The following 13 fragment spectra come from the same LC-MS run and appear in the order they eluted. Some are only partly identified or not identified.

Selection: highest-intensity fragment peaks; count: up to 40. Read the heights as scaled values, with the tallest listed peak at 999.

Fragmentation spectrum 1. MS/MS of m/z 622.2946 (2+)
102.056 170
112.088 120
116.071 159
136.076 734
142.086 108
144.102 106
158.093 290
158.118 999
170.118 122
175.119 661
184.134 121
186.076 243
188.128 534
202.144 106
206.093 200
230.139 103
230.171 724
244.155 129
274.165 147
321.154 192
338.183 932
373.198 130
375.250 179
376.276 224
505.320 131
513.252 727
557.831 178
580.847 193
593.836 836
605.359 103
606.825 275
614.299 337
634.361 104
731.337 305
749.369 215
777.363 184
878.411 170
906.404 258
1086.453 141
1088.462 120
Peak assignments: y2 338.183; imm Y 136.076; b3 513.252; cleaved tag 230.171; y1 175.119; b4 614.299; y5 731.337; y1-NH3 158.093; b6 906.404; a5 749.369; y2-NH3 321.154; b5 777.363; imm E 102.056; a6 878.411; imm R-NH3 112.088
What it could be:
- [TMT6plex]-EGD[Dehydrated]TYEYR (likely)
- [TMT6plex]-E[Dehydrated]GDTYEYR (long shot)

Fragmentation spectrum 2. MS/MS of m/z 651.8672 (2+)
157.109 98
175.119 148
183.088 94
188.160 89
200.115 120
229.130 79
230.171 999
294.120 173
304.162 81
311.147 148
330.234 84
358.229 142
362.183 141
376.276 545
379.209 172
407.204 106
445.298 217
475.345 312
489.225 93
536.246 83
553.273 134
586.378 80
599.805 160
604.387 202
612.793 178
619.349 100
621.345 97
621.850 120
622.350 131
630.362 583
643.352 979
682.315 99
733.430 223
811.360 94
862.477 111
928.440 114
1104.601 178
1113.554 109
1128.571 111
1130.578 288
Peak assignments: none
What it could be: unassigned

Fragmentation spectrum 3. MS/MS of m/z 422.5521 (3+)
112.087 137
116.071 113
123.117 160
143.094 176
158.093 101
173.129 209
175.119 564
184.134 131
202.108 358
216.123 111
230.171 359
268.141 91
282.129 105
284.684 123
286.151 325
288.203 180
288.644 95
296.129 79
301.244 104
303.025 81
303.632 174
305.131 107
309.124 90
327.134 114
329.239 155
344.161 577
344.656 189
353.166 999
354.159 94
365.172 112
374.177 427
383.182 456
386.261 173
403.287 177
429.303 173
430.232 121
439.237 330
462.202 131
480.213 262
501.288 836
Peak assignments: b3 501.288; y1 175.119; y7^2 383.182; y7-H2O^2 374.177; cleaved tag 230.171; b2 386.261; b1 329.239; imm R-NH3 112.087; a1 301.244; y1-NH3 158.093; y5-H2O^2 296.129
What it could be:
- [TMT6plex]-VGDVGPLGER plus a calcium ion in place of two protons (+37.947 Da), site not determined (very likely)

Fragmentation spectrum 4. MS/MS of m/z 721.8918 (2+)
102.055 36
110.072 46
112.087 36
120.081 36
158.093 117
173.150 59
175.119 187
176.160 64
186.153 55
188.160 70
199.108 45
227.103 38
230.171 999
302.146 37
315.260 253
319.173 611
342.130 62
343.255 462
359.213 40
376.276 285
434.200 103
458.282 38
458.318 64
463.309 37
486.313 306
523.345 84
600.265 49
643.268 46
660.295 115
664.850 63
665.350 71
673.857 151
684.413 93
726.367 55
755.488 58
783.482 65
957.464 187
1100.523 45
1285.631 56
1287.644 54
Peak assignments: cleaved tag 230.171; y3 319.173; b1 343.255; b2 486.313; a1 315.260; y1 175.119; y9 957.464; y1-NH3 158.093; y6 660.295; y4 434.200; b4 684.413; b5 783.482; a2 458.318; int. PED 342.130; a5 755.488; y6-NH3 643.268; int. PT 199.108; y10 1100.523; int. PE 227.103; y3-NH3 302.146; imm R-NH3 112.087; imm E 102.055
What it could be:
- [TMT6plex]-LE[Methyl]PTVPEDSGR (very likely)

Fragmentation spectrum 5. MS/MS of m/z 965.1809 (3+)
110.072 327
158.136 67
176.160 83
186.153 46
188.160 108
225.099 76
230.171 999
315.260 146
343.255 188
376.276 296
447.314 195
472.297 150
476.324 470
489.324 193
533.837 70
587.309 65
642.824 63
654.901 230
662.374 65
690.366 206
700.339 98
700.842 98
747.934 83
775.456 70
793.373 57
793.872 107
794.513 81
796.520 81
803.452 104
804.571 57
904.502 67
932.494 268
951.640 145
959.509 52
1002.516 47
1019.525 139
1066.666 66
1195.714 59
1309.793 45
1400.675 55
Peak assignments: cleaved tag 230.171; y4^2 476.324; imm H 110.072; y1 376.276; b5 932.494; y7^2 654.901; b3 690.366; y2 447.314; b1 343.255; b2 472.297; a1 315.260; y4 951.640; b6 1019.525; b11^2 M+1 793.872; b4 803.452; b9^2 M+1 700.842; b9^2 700.339; y9^2 747.934; int. SH 225.099; a4 775.456; y5^2 533.837; a5 904.502; y5 1066.666; a3 662.374; b8^2 642.824; y6 1195.714; y3 804.571; b11^2 793.373; precursor-NH3^3 959.509
What it could be:
- [TMT6plex]-IEW[Dioxidation]LESHQDADIEDFK[TMT6plex]AK[TMT6plex] (very likely)

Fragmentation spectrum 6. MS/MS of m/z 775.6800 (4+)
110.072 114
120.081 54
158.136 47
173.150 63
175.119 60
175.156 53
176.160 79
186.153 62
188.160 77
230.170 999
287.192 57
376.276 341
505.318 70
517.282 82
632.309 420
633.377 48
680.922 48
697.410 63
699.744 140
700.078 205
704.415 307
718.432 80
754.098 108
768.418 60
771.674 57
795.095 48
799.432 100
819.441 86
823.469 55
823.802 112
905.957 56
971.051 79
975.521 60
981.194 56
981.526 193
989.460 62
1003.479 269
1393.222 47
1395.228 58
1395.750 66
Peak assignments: none
What it could be: not identified

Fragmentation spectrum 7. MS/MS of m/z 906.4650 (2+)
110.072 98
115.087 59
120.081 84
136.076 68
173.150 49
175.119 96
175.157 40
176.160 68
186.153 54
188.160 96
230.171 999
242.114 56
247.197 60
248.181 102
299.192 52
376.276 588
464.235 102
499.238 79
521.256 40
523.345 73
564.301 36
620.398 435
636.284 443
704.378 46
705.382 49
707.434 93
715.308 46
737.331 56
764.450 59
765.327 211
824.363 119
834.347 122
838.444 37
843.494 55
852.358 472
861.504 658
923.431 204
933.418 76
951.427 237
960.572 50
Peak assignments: cleaved tag 230.171; b4 636.284; b2 464.235; y1 175.119; b5 737.331; b3 521.256
What it could be:
- [TMT6plex]-AM[Dioxidation]GDTEIK[TMT6plex]DGER (toss-up)

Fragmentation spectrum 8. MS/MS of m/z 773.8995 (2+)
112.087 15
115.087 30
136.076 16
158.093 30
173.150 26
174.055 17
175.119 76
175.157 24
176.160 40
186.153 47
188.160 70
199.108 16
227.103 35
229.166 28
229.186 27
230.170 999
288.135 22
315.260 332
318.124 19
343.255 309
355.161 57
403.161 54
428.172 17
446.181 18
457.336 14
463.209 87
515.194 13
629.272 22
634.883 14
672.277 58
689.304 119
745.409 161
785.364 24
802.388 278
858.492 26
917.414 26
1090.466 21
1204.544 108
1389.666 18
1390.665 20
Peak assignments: cleaved tag 230.170; a1 315.260; b1 343.255; y6 802.388; b4 745.409; y5 689.304; y9 1204.544; y3 463.209; y1 175.119; y5-NH3 672.277; int. PEQ 355.161; int. PW[Trp->Kynurenin]D 403.161; int. PE 227.103; y1-NH3 158.093; b5 858.492; y7 917.414; y6-NH3 785.364; int. PW[Trp->Kynurenin] 288.135; y8-NH3 1090.466; y2-NH3 318.124; y3-NH3 446.181; int. PE-CO 199.108; imm R-NH3 112.087; int. PEQC[Carbamidomethyl] 515.194
What it could be:
- [TMT6plex]-LPW[Trp->Kynurenin]DIPEQC[Carbamidomethyl]R (very likely)

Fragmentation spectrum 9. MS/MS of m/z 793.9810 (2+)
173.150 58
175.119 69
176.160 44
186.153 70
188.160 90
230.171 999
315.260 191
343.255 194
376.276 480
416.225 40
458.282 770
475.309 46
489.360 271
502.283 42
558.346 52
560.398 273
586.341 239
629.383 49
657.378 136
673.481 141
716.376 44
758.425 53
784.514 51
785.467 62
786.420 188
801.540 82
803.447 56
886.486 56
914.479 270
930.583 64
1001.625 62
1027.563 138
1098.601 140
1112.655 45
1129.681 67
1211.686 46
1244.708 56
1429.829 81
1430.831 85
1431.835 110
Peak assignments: none
What it could be: unassigned

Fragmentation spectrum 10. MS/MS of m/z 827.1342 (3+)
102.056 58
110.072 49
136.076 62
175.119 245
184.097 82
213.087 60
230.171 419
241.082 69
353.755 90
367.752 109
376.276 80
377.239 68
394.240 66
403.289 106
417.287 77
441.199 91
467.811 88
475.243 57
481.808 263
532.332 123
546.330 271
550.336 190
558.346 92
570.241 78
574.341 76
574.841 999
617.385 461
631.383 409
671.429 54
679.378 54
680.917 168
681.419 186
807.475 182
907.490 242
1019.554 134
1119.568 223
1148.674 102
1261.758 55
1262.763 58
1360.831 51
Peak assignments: b6^2 574.841; cleaved tag 230.171; b7^2 631.383; b5^2 546.330; b4^2 481.808; y1 175.119; y6 907.490; y8 1119.568; y4 550.336; b8^2 M+1 681.419; b8^2 680.917; b2^2 367.752; b6 1148.674; int. PDK[Succinyl] 441.199; int. PDK[Succinyl]E 570.241; b3^2 417.287; b1 377.239; imm Y 136.076; int. PD 213.087; b7 M+1 1262.763; imm E 102.056; b7 1261.758; y5 679.378; b8 1360.831
What it could be:
- [TMT6plex]-FK[TMT6plex]VEEGIVPDK[Succinyl]EYVLR (very likely)

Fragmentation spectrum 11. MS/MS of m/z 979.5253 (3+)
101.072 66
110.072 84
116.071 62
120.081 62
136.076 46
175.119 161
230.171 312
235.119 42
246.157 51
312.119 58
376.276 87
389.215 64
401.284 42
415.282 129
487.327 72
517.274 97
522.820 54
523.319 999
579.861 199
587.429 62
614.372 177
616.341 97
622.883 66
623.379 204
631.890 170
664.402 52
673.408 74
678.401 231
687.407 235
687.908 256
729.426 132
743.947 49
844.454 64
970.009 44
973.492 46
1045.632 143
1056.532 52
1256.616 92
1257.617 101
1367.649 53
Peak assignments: b5^2 523.319; cleaved tag 230.171; b6^2 579.861; y1 175.119; b5 1045.632; b3^2 415.282; imm Q 101.072; b1 587.429; y2 246.157
What it could be:
- [TMT6plex]-K[TMT6plex]LETDLTQLQSEVEDAC[Carbamidomethyl]RDAR at M+1 (likely)

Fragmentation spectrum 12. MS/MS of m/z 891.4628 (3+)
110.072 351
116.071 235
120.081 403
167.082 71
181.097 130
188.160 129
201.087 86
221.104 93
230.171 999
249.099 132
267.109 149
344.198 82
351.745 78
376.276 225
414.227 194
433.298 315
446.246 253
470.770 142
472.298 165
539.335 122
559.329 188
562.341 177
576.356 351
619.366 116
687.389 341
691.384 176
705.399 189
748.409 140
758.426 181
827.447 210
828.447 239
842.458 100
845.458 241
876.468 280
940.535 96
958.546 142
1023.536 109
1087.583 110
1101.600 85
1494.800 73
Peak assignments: cleaved tag 230.171; y3 576.356; imm H 110.072; b4 687.389; y2 433.298; b2 446.246; b6 845.458; y1 376.276; b6-H2O 827.447; y4 705.399; b3 559.329; b5 758.426; int. EH 267.109; b7 958.546; int. EH-H2O 249.099; y5 842.458; b7-H2O 940.535; int. EA 201.087; b8 1101.600; y4-H2O^2 344.198
What it could be:
- [TMT6plex]-SELQASLE[Methyl]EAEASLEHEE[Methyl]GK[TMT6plex] (long shot)
- [TMT6plex]-SELQASLEEAEASLE[Methyl]HEE[Methyl]GK[TMT6plex] (long shot)
- [TMT6plex]-SELQASLEE[Methyl]AEASLEHEE[Methyl]GK[TMT6plex] (long shot)
- [TMT6plex]-SELQASLEEAE[Methyl]ASLEHEE[Methyl]GK[TMT6plex] (long shot)

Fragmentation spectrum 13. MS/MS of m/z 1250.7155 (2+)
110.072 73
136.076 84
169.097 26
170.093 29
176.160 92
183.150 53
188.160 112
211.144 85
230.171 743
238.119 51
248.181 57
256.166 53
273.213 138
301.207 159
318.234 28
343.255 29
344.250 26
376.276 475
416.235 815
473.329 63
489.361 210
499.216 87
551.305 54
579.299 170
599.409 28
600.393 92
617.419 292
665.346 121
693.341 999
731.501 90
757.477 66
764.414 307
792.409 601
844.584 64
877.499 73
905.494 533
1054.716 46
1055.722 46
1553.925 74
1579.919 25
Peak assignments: b4 693.341; b2 416.235; cleaved tag 230.171; b5 792.409; b6 905.494; y1 376.276; a5 764.414; y3 617.419; y2 489.361; b3 579.299; b1 301.207; a1 273.213; a4 665.346; y3-NH3 600.393; int. LP 211.144; imm Y 136.076; a6 877.499; a3 551.305; int. LP-CO 183.150; y3-H2O 599.409; int. PA 169.097
What it could be:
- [TMT6plex]-ADYNVLPASEN[Deamidated]PLLRQLK[TMT6plex] (toss-up)
- [TMT6plex]-ADYNVLPASENPLLRQ[Deamidated]LK[TMT6plex] (long shot)
- [TMT6plex]-ADYNVLPASENPLLRQLK[TMT6plex] at M+1 (long shot)

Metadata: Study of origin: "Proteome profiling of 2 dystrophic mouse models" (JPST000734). Sample: Mus musculus. Recorded for this sample: strain: C57BL/6 background; material: tibialis anterior muscle; health: mixed: healthy and Duchenne muscular dystrophy models; multiplexed genotypes: wild type, mdx, mdx52 (3 mice each); fraction: IEF fraction 36. The sample was digested using trypsin. Which instrument and fragmentation? Q Exactive and HCD.